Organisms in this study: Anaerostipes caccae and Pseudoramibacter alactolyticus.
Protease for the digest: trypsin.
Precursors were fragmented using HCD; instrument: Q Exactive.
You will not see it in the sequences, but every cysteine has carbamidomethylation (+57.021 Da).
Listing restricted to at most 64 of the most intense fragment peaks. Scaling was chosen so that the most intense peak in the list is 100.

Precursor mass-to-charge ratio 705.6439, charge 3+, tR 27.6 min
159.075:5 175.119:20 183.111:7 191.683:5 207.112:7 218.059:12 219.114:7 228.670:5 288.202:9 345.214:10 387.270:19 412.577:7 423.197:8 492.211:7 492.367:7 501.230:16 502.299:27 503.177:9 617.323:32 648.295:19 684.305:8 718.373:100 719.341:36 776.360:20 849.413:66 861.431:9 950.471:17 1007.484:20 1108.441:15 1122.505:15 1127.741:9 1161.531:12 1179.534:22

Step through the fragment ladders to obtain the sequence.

Converting the precursor at m/z 705.6439 (3+) to neutral mass gives 2113.910 Da.

y series read C-terminus first; origin at water plus a proton (19.018):
y1 175.119: +156.101 = R
y2 288.202: +113.083 = L/I
y3 387.270: +99.068 = V
y4 502.299: +115.029 = D
y5 617.323: +115.024 = D
y6 718.373: +101.050 = T
y7 849.413: +131.040 = M
y8 950.471: +101.058 = T
y9 1007.484: +57.013 = G
y10 1122.505: +115.021 = D
y11 1179.534: +57.029 = G
The last y ion falls 935.38 short of MH+, which corresponds to a stretch that the mass alone does not identify

The b series is read from the N-terminus and starts from a proton (1.007):
b(n) 501.230: +500.223 = a stretch that the mass alone does not identify
b(n) 648.295: +147.065 = F
b(n) 719.341: +71.046 = A
b(n) 776.360: +57.019 = G
b(n) 1108.441: +332.081 = a stretch that the mass alone does not identify

b 776.360 plus y 1179.534 differs from the neutral mass plus two protons by 160.03 = C(+57.02)

These steps get as far as (500.223 Da)FAGCGDGTMTDDVLR, leaving the gaps open. L is written for L/I.

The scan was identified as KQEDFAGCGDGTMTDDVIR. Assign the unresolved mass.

- KQED: calculated 500.223, observed 500.223
Total: 2113.904 Da calculated, 2113.910 Da from the precursor.

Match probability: 99%
Matched peaks:
718.373	y6
849.413	y7
719.341	b6
617.323	y5
502.299	y4
1179.534	y11
1007.484	y9
776.360	b7
175.119	y1
648.295	b5
387.270	y3
950.471	y8
501.230	b4
1108.441	b10
1122.505	y10
218.059	GC internal
1161.531	y11-H2O
288.202	y2
219.114	FA internal
159.075	GT internal